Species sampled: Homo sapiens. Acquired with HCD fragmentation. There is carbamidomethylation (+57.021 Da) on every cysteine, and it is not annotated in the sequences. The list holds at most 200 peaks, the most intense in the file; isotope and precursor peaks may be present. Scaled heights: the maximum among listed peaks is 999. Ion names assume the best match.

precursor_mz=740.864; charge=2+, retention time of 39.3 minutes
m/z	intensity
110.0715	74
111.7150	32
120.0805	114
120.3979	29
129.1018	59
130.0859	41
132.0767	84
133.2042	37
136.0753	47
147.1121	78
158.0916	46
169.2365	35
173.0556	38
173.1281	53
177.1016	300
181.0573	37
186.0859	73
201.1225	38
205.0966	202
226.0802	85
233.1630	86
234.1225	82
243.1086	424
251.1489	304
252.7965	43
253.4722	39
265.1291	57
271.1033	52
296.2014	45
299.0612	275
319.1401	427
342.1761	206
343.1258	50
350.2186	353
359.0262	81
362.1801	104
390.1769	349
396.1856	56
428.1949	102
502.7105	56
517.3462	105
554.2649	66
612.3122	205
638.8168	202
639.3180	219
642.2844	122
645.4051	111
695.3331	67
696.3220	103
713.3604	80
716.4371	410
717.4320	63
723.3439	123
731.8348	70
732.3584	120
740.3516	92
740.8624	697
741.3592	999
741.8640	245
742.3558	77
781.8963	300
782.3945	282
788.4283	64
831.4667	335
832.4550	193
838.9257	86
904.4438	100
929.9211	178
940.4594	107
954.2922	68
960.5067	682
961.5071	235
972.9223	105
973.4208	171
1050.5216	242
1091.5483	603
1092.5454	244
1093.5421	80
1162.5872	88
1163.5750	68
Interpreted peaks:
147.11	y1 +K
517.35	y4 +TLR
645.41	y5 +Q
716.44	y6 +A
831.47	y7 +D
960.51	y8 +E
1091.55	y9 +M
1162.59	y10 +A
638.82	y11^2 +N
205.10	b2 +GF
319.14	b3 +N
390.18	b4 +A
129.10	y1-H2O
130.09	y1-NH3
177.10	a2
362.18	a4
732.36	precursor-NH3^2
740.86	precursor^2
158.09	internal-NA-CO
186.09	internal-NA
120.08	immonium F
639.32	y11^2 13C
741.36	precursor^2 13C
741.86	precursor^2 13C2
961.51	y8 13C
1092.55	y9 13C
1093.54	y9 13C2
Candidate: GFNAMEDAQTLRK
Probability: 0.99
Formula: C62H101N19O21S
Calculated mass: 1479.7140 Da
Source protein: Annexin A4 (ANXA4, P09525)
Residues: 13-25
Residues the ladder does not order: G1-F2, T10-R12